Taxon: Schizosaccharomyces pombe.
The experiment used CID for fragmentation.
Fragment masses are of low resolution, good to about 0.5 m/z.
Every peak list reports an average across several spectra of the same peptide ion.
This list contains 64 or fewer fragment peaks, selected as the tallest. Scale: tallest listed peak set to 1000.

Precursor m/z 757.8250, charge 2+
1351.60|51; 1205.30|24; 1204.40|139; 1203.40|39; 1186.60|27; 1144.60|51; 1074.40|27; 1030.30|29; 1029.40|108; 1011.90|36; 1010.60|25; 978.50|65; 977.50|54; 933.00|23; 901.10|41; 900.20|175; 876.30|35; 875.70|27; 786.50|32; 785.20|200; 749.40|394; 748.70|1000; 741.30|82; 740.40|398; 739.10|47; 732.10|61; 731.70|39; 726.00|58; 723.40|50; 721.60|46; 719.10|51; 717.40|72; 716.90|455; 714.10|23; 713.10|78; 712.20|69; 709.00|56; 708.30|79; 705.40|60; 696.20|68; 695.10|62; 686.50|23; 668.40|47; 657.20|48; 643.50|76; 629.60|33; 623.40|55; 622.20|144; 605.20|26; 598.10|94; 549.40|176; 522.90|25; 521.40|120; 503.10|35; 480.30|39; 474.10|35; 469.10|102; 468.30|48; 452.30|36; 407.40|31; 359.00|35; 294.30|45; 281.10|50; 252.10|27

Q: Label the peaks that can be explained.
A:
y4 521.40
y5 622.20
y6 785.20
y7 900.20
y8 1029.40
y4-18 503.10
y5-17 605.20
b4-17 469.10
b5-17 598.10
b6-18 712.20
b6-17 713.10
b7-17 876.30
b10-18 1203.40
b10-17 1204.40
parent-18(2+) 748.70
b6-17 13C 714.10
y7 13C 901.10
y8 13C 1030.30
b10-17 13C 1205.30

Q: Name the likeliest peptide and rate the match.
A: QQNDEDYTNIM[+15.9949]K
Assignment confidence: 99%
Other contenders: -

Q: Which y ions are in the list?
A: y4, y5, y6, y7 and y8.

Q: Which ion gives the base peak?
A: The ion parent-18(2+) gives the peak at m/z 748.70; it corresponds to the whole peptide after loss of water.

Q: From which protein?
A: Structural maintenance of chromosomes protein 3 (psm3, O42649), residues 289 to 300.